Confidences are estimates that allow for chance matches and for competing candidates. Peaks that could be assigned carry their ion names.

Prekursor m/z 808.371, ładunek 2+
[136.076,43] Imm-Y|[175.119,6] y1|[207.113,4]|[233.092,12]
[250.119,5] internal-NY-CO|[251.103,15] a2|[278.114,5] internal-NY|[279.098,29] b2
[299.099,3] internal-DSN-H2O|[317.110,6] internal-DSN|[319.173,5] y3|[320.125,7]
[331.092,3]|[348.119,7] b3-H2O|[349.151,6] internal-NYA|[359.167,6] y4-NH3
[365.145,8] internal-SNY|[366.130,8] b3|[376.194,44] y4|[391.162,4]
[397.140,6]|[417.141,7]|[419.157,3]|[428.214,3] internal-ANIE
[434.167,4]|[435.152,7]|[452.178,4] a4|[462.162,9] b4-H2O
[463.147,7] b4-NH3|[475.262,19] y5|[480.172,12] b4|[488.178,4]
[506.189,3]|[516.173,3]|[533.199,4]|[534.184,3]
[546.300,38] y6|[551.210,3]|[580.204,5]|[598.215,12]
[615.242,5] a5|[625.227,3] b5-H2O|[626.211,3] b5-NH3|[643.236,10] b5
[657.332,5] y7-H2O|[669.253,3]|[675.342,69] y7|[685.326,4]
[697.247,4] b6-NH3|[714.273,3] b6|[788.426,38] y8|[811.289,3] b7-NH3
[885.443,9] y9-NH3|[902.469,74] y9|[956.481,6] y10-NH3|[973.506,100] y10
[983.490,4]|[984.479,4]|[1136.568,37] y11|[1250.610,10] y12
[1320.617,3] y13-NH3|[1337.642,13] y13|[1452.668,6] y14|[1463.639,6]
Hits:
1) YDSNYANIEAVGGSR (confident, 99%)
PTMs: none
Intensity explained: 86%
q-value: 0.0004
From protein: rRNA N-glycosylase (BVRB_4g097610, A0A0J8E469)
Location: 148-162
Organism: Beta vulgaris

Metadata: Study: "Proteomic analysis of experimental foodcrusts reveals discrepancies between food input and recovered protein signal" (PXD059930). The sample was digested using trypsin. Fragmentation was carried out by HCD, with Orbitrap Fusion as the instrument.